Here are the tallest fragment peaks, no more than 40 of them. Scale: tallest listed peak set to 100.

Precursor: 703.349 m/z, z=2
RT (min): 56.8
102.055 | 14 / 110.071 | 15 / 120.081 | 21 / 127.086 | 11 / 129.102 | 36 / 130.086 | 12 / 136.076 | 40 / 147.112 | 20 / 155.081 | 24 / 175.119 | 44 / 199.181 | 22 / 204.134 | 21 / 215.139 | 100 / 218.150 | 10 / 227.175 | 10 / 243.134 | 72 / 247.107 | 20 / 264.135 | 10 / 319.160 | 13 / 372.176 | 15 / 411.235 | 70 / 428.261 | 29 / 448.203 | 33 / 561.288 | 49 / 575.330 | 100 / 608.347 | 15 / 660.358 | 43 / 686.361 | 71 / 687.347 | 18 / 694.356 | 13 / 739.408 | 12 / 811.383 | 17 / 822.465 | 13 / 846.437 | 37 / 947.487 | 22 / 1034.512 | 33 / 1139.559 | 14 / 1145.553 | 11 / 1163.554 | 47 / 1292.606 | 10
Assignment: LEESTWVIEDGK (prob. 0.99)
Modified residues: none | Elemental formula: C62H96N14O23 | Calculated monoisotopic mass: 1404.6773 Da | Explained intensity: 50% | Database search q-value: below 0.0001 | From protein: Nuclear migration protein nudC (100114153, A0A7M7IMM4) | Position in protein: 234-245 | Taxon: Nasonia vitripennis | Neutral mass: 1404.683 Da | Order taken from the database: none
Peak annotations: immonium E = 102.06, y1-H2O = 129.10, y1-NH3 = 130.09, y1 = 147.11, y2 = 204.13, a2 = 215.14, b2 = 243.13, y3 = 319.16, b3 = 372.18, y4 = 448.20, y5 = 561.29, y6 = 660.36, y7 = 846.44, y8 = 947.49, y9 = 1034.51, y10-H2O = 1145.55, y10 = 1163.55, y11 = 1292.61

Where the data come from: The sample under study is from Nasonia vitripennis. Peptides were produced with trypsin as the protease. The spectra were recorded on Q Exactive HF.